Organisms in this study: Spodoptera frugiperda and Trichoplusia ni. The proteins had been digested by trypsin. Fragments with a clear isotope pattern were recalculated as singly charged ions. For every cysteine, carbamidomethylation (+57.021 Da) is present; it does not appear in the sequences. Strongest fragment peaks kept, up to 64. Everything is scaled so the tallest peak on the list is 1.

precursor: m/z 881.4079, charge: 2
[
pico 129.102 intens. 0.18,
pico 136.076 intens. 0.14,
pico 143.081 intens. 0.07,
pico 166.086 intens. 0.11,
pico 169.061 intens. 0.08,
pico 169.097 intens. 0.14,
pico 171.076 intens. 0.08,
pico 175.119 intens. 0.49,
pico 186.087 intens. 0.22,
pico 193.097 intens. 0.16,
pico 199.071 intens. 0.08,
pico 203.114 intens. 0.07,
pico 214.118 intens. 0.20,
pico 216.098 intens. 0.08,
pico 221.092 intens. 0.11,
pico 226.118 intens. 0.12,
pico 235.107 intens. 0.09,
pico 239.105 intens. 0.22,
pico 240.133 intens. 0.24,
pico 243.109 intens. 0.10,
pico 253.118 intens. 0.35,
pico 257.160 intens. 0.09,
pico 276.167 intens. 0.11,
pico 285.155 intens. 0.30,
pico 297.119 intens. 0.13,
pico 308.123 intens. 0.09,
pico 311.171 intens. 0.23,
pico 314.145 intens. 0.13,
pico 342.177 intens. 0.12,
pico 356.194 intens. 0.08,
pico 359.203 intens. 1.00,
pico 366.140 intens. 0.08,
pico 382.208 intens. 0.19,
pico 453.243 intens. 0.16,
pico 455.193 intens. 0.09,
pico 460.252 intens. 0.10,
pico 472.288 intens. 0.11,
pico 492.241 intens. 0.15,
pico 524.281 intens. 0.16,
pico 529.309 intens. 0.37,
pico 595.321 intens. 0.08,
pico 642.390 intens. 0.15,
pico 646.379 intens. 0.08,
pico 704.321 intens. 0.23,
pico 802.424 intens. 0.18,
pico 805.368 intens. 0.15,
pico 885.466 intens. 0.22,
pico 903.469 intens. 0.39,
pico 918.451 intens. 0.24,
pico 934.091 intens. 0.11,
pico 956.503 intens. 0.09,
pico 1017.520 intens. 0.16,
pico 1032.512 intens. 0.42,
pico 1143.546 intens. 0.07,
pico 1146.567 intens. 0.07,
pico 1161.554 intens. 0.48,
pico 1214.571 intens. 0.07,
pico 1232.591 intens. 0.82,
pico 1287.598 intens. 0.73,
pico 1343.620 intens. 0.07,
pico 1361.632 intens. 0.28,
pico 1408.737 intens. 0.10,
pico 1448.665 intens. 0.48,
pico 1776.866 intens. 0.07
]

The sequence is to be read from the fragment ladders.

From precursor m/z 881.4079 and charge 2+, the neutral mass comes to 1760.801 Da.

From a start of water plus a proton (19.018), the y ions read from the C-terminal end:
y1 175.119: +156.101 = R
y3 359.203: +184.084 = maybe P + S; order not shown
y4 472.288: +113.085 = L/I
y5 529.309: +57.021 = G
y6 642.390: +113.081 = L/I
y7 802.424: +160.034 = C(+57.02)
y8 903.469: +101.045 = T
y9 1032.512: +129.043 = E
y10 1161.554: +129.042 = E
y11 1232.591: +71.037 = A
y12 1361.632: +129.041 = E
y13 1448.665: +87.033 = S
Remaining mass between the last y ion and MH+: 313.14 = residues not identified by this step

Starting from a proton (1.007), the b series reads from the N-terminus:
b2 186.087: +185.080 = maybe A + N, or G + Q; order not shown
b3 314.145: +128.058 = Q

Together the steps give <185.080>QSEAEETCLGL<184.084>R, with each open stretch written as its mass. I and L are not distinguished.

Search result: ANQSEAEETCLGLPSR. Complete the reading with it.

Gap 185.080 -> AN (185.080)
Gap 184.084 -> PS (184.085)
The peptide's calculated mass is 1760.800 Da.

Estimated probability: 0.99
Fragment matches: b2-17 (169.06) | y1 (175.12) | b2 (186.09) | QS internal (216.10) | NQ internal (243.11) | b3-17 (297.12) | b3 (314.15) | y3-17 (342.18) | y3 (359.20) | y4 (472.29) | y5 (529.31) | y6 (642.39) | y7 (802.42) | y8-18 (885.47) | y8 (903.47) | y9 (1032.51) | y10-18 (1143.55) | y10 (1161.55) | y11-18 (1214.57) | y11 (1232.59) | y12-18 (1343.62) | y12 (1361.63) | y13 (1448.67)